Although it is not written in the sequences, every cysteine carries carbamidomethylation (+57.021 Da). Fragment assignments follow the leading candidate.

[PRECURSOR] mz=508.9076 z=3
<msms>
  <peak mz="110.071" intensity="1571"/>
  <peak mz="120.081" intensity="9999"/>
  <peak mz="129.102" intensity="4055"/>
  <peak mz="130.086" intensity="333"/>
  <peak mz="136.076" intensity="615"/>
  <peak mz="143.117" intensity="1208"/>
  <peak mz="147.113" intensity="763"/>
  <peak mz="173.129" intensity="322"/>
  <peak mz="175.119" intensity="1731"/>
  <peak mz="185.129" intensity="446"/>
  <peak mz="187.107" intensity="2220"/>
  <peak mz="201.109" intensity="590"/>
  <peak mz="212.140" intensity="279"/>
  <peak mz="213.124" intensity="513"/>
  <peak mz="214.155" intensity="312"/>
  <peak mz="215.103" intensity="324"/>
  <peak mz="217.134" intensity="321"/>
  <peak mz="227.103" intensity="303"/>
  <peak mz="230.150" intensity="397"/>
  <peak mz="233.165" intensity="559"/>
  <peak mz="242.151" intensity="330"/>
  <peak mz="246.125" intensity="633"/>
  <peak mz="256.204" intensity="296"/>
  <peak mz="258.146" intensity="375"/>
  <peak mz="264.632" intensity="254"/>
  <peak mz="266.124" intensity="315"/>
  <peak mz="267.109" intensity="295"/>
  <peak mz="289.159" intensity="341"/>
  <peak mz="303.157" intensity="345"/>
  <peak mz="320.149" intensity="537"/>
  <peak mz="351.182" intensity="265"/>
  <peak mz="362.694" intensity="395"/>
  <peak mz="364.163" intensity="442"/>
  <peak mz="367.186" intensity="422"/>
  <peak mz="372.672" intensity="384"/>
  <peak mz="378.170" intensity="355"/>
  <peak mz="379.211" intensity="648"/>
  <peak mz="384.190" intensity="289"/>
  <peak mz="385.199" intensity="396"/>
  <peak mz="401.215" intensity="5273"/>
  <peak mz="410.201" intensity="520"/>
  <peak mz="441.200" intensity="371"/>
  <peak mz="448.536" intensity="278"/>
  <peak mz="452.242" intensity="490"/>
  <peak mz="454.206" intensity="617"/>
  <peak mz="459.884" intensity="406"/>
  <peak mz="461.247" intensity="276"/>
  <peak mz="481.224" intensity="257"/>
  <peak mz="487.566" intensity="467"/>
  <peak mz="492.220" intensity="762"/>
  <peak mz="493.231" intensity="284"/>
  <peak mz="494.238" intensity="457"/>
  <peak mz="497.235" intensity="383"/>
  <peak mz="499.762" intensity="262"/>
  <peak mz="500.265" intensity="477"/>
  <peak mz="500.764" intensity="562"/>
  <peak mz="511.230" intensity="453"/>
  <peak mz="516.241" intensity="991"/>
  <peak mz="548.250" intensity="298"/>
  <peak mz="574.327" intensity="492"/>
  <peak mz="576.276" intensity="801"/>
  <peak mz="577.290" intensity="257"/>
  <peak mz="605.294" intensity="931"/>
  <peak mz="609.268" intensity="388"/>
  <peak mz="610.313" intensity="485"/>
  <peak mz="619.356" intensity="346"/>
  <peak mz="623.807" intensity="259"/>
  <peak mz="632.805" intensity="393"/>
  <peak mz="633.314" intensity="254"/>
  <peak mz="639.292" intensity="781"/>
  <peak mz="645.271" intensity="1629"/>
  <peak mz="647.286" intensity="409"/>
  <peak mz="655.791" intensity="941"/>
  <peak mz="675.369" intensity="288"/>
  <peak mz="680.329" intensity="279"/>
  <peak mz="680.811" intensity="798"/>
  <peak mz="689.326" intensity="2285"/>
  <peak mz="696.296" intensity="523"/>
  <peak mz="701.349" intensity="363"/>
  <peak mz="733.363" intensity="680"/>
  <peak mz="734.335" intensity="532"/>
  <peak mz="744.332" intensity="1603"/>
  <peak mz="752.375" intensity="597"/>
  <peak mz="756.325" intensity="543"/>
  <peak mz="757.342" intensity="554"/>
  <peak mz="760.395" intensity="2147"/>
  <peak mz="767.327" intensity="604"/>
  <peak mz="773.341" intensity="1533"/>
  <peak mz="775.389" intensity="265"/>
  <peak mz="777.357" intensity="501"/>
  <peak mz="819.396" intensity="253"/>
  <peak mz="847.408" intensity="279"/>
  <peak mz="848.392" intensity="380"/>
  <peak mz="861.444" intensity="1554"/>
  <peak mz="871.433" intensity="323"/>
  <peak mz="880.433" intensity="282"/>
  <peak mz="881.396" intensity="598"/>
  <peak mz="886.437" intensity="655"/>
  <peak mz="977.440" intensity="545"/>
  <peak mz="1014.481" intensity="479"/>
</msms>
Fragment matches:
175.119 y1 +R
401.215 y3 +PE
201.109 y3(2+)
516.241 y4 +D
773.341 y6 +QE
886.437 y7 +L
1014.481 y8 +Q
576.276 y9(2+) +H
689.326 y11(2+) +PE
459.884 y11(3+)
511.230 b4
639.292 b5 +Q
320.149 b5(2+)
752.375 b6 +L
880.433 b7 +Q
384.190 y3-17
756.325 y6-17
378.170 y6-18(2+)
680.329 y11-18(2+)
680.811 y11-17(2+)
217.134 a2
214.155 QL-28 internal
227.103 PE internal
242.151 QL internal
266.124 HQ internal
267.109 EH internal
364.163 PEH internal
379.211 HQL internal
492.220 PEHQ internal
733.363 PEHQLQ internal
110.071 H immonium
120.081 F immonium
Peptide: FPEHQLQEDPER - firm
PTMs: none
Explained intensity: 47%
Bonds covered: 9 of 11
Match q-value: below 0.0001
Observed mass: 1523.701 Da

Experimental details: Species of origin: Scophthalmus maximus. Sample details: material: liver lipid droplets; time: 48 hours post-injection; treatment: PBS injection (control). The sample was digested using trypsin. Fragmentation by HCD; spectra measured on Q Exactive HF.